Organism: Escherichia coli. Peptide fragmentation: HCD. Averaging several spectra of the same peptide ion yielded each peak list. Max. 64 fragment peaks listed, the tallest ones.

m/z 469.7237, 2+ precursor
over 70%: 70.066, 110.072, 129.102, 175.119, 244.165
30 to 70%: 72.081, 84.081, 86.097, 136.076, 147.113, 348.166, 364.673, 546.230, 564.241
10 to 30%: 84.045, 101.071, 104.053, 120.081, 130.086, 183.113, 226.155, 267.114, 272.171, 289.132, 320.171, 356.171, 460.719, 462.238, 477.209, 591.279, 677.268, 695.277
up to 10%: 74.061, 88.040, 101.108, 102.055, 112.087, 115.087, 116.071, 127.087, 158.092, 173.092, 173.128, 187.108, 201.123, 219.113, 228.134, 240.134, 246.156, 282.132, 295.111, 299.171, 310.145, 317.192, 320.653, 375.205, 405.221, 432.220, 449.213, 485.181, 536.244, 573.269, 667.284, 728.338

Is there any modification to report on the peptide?
Yes. To report: cyclisation to pyroglutamate on Q1.

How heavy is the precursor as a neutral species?
By the relation M = (m/z − 1.00728) × 2, M is 937.433 Da.

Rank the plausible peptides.
Q(pyro)VHESMPK (prob. 0.99)

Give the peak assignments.
244.165 [y2], 110.072 [immonium H], 70.066 [immonium P], 129.102 [y1-H2O], 84.081 [immonium K-NH3], 72.081 [immonium V], 564.241 [b5], 364.673 [y6²⁺], 147.113 [y1], 348.166 [b3], 546.230 [b5-H2O], 477.209 [b4], 226.155 [y2-H2O], 591.279 [y5], 677.268 [b6-H2O], 130.086 [y1-NH3], 320.171 [a3], 183.113 [a2], 104.053 [immonium M], 462.238 [y4], 84.045 [a1], 695.277 [b6], 460.719 [parent-H2O²⁺], 101.108 [immonium K], 102.055 [immonium E], 485.181 [int(HESM)], 449.213 [a4], 375.205 [y3], 573.269 [y5-H2O], 667.284 [a6], 728.338 [y6], 536.244 [a5]